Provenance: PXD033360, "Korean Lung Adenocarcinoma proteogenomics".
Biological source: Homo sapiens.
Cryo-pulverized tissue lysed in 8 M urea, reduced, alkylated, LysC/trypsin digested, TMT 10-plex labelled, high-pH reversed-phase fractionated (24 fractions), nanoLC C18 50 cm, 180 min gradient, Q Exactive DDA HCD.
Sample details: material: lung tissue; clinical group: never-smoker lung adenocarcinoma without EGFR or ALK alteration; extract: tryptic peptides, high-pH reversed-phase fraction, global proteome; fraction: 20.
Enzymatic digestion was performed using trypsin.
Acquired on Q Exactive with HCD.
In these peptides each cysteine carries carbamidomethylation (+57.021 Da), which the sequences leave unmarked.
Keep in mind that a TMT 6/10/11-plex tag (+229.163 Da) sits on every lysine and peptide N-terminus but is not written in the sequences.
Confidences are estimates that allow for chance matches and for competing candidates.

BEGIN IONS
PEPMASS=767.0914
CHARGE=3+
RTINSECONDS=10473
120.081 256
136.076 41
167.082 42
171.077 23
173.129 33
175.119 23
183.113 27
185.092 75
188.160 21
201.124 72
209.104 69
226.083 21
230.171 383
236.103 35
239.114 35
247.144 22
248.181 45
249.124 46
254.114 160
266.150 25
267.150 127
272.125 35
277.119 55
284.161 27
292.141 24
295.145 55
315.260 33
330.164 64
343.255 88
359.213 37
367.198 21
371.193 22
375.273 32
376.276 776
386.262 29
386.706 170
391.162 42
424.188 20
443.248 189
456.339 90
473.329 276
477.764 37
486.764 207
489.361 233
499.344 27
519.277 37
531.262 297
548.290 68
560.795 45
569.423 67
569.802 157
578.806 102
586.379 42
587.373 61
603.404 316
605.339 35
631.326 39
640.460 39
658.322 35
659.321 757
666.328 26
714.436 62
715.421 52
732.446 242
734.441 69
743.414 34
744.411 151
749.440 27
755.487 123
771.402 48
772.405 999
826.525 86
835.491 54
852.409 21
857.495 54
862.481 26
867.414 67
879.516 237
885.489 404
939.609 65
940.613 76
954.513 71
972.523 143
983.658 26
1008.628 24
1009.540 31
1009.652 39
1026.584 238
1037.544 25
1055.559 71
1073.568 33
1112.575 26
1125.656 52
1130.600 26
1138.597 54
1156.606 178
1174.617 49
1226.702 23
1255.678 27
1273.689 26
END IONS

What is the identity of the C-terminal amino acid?
Lysine, symbol K.

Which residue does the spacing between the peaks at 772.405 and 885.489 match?
The observed gap, 113.084, agrees with the residue mass of leucine or isoleucine (L/I), 113.084.

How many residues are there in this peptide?
Peptide length = 16 residues.

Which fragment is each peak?
immonium F = 120.081 | internal LS-CO = 173.129 | internal LS-H2O = 183.113 | internal LS = 201.124 | whole tag = 230.171 | internal VF = 247.144 | internal FE-CO = 249.124 | internal FF-CO = 267.150 | internal FE = 277.119 | internal FF = 295.145 | b1 = 359.213 | y1 = 376.276 | internal FEN = 391.162 | internal FFE = 424.188 | y2 = 489.361 | b3 = 531.262 | y3-NH3 = 586.379 | y3 = 603.404 | y8-NH3 2+ = 605.339 | a4 = 631.326 | b4 = 659.321 | y4-H2O = 714.436 | y4-NH3 = 715.421 | y4 = 732.446 | a5 = 744.411 | b5 = 772.405 | a6 = 857.495 | y5-NH3 = 862.481 | y5 = 879.516 | b6 = 885.489 | b7-H2O = 954.513 | b7 = 972.523 | y6 = 1026.584 | b8-H2O = 1055.559 | b8 = 1073.568 | y7 = 1125.656 | b9-H2O = 1156.606 | b9 = 1174.617 | y8 = 1226.702 | b10-H2O = 1255.678 | b10 = 1273.689

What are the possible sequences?
EGDQLLSTTVFFENIK [confident, 99%]

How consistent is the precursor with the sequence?
Theory gives m/z 767.0910; the error is then +0.5 ppm.